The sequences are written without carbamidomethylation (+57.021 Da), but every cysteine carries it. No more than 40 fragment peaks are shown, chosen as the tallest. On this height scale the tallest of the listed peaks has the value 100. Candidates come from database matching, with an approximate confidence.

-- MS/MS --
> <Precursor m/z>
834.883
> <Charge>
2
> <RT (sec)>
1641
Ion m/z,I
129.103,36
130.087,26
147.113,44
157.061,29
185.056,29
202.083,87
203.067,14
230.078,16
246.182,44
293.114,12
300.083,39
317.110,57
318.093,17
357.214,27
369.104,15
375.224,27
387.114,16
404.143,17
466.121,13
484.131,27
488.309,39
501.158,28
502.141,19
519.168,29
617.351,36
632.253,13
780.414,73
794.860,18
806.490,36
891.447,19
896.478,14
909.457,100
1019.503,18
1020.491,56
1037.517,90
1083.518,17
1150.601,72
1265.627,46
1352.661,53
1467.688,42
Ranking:
* SNDSDLQEYELEVK, 99%
Intensity explained: 88%
Bonds covered: 12 of 13
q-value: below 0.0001
Organism: Homo sapiens
Measured neutral mass: 1667.751 Da
Order not shown by the fragments: S1-N2
Peak identities: 129.103: y(1)-H2O | 130.087: y(1)-NH3 | 147.113: y(1) | 185.056: b(2)-NH3 | 202.083: b(2) | 203.067: int(DS) | 230.078: int(ND) | 246.182: y(2) | 293.114: int(EY) | 300.083: b(3)-NH3 | 317.110: b(3) | 318.093: int(DSD) | 357.214: y(3)-H2O | 375.224: y(3) | 387.114: b(4)-NH3 | 404.143: b(4) | 488.309: y(4) | 501.158: b(5)-H2O | 502.141: b(5)-NH3 | 519.168: b(5) | 617.351: y(5) | 632.253: b(6) | 780.414: y(6) | 891.447: y(7)-H2O | 909.457: y(7) | 1019.503: y(8)-H2O | 1020.491: y(8)-NH3 | 1037.517: y(8) | 1150.601: y(9) | 1265.627: y(10) | 1352.661: y(11) | 1467.688: y(12)

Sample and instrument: The analysed material came from Homo sapiens. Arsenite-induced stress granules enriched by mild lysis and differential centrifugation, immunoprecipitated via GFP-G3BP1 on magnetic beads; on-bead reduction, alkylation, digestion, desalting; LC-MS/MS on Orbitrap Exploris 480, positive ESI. The sample: material: stress granule immunoprecipitate; genotype: FUS P525L; treatment: anti-GFP pull-down (GFP-G3BP1); stress: sodium arsenite 0.5 mM. Proteins were cut into peptides with trypsin. Instrument used: Orbitrap Exploris 480. Fragmentation used: HCD.